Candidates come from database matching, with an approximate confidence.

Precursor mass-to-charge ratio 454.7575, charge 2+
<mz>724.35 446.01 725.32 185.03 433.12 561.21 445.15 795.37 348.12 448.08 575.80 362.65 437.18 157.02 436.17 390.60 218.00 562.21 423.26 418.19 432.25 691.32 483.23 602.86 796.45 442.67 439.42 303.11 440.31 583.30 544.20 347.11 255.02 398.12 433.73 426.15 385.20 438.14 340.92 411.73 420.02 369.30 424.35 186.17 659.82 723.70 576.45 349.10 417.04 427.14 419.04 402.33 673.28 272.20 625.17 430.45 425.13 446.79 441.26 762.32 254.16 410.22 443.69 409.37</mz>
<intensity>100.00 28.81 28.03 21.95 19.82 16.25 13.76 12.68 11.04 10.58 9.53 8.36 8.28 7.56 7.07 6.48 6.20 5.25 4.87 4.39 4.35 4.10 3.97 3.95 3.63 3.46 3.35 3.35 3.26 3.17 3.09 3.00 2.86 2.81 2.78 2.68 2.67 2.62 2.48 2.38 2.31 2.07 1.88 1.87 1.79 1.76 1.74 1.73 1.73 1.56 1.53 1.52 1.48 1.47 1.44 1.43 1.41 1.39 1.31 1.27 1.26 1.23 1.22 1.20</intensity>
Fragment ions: 157.02 a2 | 185.03 b2 | 218.00 y2 | 347.11 y3 | 348.12 b3 | 362.65 y6(2+) | 398.12 y7(2+) | 446.01 prec-H2O(2+) | 448.08 y4 | 561.21 y5 | 562.21 b5 | 691.32 b6 | 724.35 y6 | 725.32 y6 13C | 795.37 y7 | 796.45 y7 13C
What it could be:
  IAYLTEAK	secure, 99%
PTMs: none; Elemental formula: C42H69N9O13; Monoisotopic mass: 907.5015 Da; Mass error: -1.1 ppm; Precursor neutral mass: 907.500 Da; Order not shown by the fragments: A7-K8

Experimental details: Source species: Vibrio cholerae. Pooled culture supernatants (20 µg protein) run on 10% Bis-Tris gel, cut into ten segments, reduced, alkylated, trypsin-digested; nanoLC-MS/MS on NanoAcquity with LTQ Orbitrap Velos, data-dependent top-15 acquisition. Sample conditions: strain: N16961 (El Tor O1); material: culture supernatant; genotype: wild type; medium: LB broth; fraction: gel segment 10. Peptides were generated by digestion with trypsin. Analysis was carried out on LTQ Orbitrap Velos. MS2 resolution: low (0.5 m/z tolerance).